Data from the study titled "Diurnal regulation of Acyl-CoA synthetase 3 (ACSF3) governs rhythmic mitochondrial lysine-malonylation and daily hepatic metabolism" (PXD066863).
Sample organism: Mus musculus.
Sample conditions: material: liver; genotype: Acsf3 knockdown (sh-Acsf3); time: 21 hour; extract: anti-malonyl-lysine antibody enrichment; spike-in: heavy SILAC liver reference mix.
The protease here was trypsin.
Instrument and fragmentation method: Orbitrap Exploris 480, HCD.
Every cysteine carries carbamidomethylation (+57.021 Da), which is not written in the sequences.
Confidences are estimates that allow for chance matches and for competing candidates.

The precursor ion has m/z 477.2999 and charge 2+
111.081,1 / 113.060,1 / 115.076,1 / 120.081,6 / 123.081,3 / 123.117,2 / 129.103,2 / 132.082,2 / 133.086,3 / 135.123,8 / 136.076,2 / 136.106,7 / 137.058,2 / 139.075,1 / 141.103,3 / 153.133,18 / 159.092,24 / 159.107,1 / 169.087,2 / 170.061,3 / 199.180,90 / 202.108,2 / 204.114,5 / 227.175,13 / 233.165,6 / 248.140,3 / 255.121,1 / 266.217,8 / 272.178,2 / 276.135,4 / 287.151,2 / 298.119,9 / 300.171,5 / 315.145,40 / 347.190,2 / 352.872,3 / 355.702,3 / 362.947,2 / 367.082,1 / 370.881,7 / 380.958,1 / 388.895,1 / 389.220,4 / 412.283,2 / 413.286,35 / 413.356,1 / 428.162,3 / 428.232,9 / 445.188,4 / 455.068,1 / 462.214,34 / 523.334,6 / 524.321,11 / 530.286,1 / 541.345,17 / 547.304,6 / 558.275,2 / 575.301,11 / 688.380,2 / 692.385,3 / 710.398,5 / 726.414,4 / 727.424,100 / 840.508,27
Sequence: IIWQFIK(+6), probability 98%
Modifications: a heavy SILAC label on K7
Monoisotopic mass: 952.5842 Da
Error: +1.1 ppm
Backbone bonds with an ion: 6 of 6
Measured neutral mass: 952.585 Da
Matched peaks:
153.13 → y1
266.22 → y2
413.29 → y3
541.35 → y4
727.42 → y5
840.51 → y6
227.18 → b2
688.38 → b5
135.12 → y1-H2O
136.11 → y1-NH3
523.33 → y4-H2O
524.32 → y4-NH3
710.40 → y5-NH3
355.70 → y5-NH3^2+
199.18 → a2
248.14 → QF-CO internal
272.18 → IW-CO internal
276.14 → QF internal
287.15 → WQ-CO internal
300.17 → IW internal
315.15 → WQ internal
389.22 → QFI internal
428.23 → IWQ internal
462.21 → WQF internal
575.30 → IWQF internal
120.08 → imm(F)
159.09 → imm(W)